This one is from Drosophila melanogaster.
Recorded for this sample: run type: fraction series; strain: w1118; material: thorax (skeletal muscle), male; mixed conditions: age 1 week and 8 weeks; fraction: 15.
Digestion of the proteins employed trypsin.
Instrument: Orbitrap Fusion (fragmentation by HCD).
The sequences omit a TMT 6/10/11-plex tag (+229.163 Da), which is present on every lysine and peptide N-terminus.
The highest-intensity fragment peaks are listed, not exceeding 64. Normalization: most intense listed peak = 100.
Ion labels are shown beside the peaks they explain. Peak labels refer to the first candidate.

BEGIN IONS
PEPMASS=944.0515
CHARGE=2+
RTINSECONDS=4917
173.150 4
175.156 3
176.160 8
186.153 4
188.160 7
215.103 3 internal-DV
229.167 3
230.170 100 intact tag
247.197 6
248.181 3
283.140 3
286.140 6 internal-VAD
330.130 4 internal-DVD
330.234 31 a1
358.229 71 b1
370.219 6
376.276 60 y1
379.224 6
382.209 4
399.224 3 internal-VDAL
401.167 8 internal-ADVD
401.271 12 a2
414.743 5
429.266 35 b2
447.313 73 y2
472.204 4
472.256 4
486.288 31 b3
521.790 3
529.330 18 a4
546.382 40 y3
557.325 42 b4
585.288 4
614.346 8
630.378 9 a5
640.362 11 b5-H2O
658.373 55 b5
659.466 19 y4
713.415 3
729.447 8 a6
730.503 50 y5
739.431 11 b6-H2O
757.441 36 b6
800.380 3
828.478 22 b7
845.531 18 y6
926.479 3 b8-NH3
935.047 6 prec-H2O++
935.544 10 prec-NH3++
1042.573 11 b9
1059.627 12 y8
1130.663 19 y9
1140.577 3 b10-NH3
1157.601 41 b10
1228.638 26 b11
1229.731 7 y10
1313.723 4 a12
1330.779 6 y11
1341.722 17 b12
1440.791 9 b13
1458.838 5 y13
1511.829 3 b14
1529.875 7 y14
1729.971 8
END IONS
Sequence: QAGATVADVDALVAK (prob. 99%)
PTMs: only the fixed ones
Chemical formula: C77[13C]8H145N19[15N]2O26
Theoretical neutral mass: 1886.0879 Da
Intensity explained: 91%
Bond coverage: 13 of 14
Source protein: Electron transfer flavoprotein subunit beta (Etfb, Q8MR58)
Species: Drosophila melanogaster
Residues the ladder does not order: D8-V9